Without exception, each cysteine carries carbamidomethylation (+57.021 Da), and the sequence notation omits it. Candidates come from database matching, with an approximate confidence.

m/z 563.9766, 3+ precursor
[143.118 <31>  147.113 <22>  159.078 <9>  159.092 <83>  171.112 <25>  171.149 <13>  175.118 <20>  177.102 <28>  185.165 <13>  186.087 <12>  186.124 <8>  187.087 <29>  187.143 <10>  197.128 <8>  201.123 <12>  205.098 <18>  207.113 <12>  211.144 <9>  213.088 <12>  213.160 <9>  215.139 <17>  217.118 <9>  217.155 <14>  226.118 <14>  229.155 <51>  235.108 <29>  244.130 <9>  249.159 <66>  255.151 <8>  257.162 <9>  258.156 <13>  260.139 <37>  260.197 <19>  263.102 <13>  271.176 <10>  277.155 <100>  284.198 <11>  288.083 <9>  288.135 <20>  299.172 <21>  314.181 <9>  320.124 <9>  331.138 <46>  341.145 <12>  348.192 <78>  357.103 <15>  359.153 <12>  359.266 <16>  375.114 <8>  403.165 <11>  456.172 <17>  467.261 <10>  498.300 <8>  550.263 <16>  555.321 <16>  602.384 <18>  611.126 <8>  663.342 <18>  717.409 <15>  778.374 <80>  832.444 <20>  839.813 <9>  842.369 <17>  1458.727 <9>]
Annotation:
147.113	y1 +K
260.197	y2 +I
359.266	y3 +V
602.384	y6 +GSV
717.409	y7 +D
832.444	y8 +D
186.124	b2 +GK
314.181	b3 +Q
555.321	b6 +GIA
177.102	b4-18^2
467.261	b5-17
Ranked matches:
#1 GKQGIAVGFDDGSVVIK (confidence 90%)
Calculated monoisotopic mass: 1688.9097 Da; Matched intensity: 13%; Bonds covered: 9 of 16; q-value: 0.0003; From protein: Coatomer subunit beta' (MMYC01_207016, A0A175VV63); Residues the ladder does not order: G1-K2, G4-A6, V7-F9, G12-V14

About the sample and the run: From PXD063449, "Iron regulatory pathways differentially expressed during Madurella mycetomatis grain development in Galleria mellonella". The origin of the sample is Madurella mycetomatis. Experimental condition: strain: MM55; material: mycelia; treatment: iron limitation; time: 7 days; medium: iron-deplete yeast nitrogen base with glucose and glutamine, pH 6.5; extract: SDS lysate, FASP tryptic digest. Digested with trypsin. Measured on Q Exactive (HCD).